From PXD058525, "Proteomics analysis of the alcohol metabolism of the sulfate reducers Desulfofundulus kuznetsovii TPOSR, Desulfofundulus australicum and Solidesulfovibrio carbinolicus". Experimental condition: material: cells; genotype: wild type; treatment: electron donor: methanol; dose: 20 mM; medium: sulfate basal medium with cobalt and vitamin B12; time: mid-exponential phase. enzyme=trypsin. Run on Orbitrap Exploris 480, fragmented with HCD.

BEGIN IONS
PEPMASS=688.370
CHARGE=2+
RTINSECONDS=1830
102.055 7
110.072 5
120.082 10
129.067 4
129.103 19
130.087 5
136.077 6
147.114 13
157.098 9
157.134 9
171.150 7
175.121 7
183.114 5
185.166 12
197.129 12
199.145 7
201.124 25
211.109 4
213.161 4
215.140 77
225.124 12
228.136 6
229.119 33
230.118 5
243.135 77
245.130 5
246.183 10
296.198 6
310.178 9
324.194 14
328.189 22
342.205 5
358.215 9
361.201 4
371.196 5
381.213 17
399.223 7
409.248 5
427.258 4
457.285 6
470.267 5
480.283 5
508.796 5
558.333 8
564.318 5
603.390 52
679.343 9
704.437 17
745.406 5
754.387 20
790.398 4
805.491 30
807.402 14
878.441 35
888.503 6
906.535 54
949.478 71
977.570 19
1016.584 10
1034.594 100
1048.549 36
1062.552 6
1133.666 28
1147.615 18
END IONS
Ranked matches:
1. EVVVAAQDELFR	firm
Modified residues: none
Elemental formula: C61H98N16O20
Calculated mass: 1374.7143 Da
Intensity explained: 30%
Cleavages seen: 8 of 11
Protein match: Ribonuclease Y (rny, A0A4P6HP30)
Precursor neutral mass: 1374.725 Da
What each peak is:
ion	m/z
a1	102.055
immonium F	120.082
y1	175.121
a2	201.124
b2-H2O	211.109
b2	229.119
b3-H2O	310.178
b3	328.189
b4-H2O	409.248
b4	427.258
b5-H2O	480.283
y4	564.318
y5	679.343
y6	807.402
y7	878.441
y8	949.478
y9	1048.549
y10	1147.615
Likely also present: ELVGATTTPFIVK, charge 2, m/z 688.40; its peaks: y1 147.114, b2 243.135, y2 246.183, b3 342.205, b4 399.223, b5 470.267, y5 603.390, y6 704.437, y7 805.491, y8 906.535, y9 977.570, y10 1034.594, y11 1133.666